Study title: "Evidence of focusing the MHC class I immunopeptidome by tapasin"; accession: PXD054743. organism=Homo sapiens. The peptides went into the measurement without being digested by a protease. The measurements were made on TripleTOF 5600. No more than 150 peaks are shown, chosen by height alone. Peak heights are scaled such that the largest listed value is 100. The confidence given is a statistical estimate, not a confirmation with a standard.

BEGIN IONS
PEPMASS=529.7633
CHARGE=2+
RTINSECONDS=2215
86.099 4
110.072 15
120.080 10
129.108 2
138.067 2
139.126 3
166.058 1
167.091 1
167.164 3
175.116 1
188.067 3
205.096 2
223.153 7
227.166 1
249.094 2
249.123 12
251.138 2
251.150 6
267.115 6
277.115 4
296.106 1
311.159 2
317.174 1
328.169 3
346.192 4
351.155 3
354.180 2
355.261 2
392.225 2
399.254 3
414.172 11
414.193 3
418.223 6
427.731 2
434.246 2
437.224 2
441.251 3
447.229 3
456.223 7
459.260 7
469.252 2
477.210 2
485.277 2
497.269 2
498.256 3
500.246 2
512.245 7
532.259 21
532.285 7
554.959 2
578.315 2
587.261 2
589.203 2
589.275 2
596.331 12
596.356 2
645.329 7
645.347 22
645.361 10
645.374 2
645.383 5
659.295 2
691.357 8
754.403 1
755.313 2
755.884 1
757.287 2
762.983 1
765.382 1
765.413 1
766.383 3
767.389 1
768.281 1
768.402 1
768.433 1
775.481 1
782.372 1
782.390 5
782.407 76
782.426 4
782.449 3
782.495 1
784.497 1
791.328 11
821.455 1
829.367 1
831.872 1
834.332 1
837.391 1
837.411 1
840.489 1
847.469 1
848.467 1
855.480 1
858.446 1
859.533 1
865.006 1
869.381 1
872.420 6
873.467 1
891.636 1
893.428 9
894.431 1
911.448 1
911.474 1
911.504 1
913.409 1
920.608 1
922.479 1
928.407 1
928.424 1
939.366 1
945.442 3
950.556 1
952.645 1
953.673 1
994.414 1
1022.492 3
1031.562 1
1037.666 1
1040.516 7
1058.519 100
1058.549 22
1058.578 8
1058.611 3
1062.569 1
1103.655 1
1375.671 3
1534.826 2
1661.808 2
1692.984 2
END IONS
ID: FEHINGRW
Chance of being right: 0.99
Lower-ranked matches: none
Calculated mass: 1057.5094 Da | Backbone bonds with an ion: 6 of 7 | Protein: Chromodomain-helicase-DNA-binding protein 3 (CHD3, Q12873) | Location: 1505-1512 | Observed mass: 1057.512 Da | Residues whose order the peaks leave open: G6-R7
Labelled peaks: 782.407 -> y6 | 645.347 -> y5 | 532.259 -> y4 | 110.072 -> imm(H) | 249.123 -> a2 | 414.172 -> b3 | 120.080 -> imm(F) | 893.428 -> y7-H2O | 456.223 -> y7^2 | 418.223 -> y3 | 86.099 -> imm(L/I) | 277.115 -> b2 | 447.229 -> y7-H2O^2 | 441.251 -> int(INGR) | 328.169 -> int(NGR) | 205.096 -> y1 | 911.448 -> y7 | 894.431 -> y7-H2O M+1 | 837.391 -> b7-NH3 | 765.382 -> y6-NH3